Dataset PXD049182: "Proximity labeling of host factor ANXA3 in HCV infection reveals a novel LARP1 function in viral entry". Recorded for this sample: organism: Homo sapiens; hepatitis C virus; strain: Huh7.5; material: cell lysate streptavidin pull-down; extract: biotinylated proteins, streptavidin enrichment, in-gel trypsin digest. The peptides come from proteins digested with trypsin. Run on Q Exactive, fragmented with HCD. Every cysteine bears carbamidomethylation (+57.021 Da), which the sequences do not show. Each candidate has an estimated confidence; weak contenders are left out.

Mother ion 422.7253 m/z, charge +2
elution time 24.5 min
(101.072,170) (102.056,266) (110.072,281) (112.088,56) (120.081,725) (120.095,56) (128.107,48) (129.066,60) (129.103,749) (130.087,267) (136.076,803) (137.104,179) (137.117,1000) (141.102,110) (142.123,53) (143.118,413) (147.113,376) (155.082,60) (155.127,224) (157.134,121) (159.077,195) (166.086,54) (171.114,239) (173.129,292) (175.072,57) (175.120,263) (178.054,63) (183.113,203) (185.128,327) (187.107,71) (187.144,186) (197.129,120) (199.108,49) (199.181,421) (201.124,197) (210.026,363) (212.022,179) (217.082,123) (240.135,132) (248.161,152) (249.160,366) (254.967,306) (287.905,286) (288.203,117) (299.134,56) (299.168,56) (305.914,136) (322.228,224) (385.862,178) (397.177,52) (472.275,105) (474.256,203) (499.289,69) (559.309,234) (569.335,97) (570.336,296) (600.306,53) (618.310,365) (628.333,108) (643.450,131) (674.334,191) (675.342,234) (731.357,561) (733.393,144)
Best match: LGDSSLSR(+10.01)
Confidence in the match: fairly high
Alternatives: none found
PTMs: a heavy SILAC label on R8 | Formula: C27[13C]6H59N7[15N]4O14 | Calculated monoisotopic mass: 843.4326 Da | Error: +4.1 ppm | Share of listed intensity explained: 15% | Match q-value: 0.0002 | Neutral mass: 843.436 Da | Residues the ladder does not order: S5-S7
Assignments:
143.118,a2
171.114,b2
185.128,y1
472.275,y4
559.309,y5
674.334,y6
731.357,y7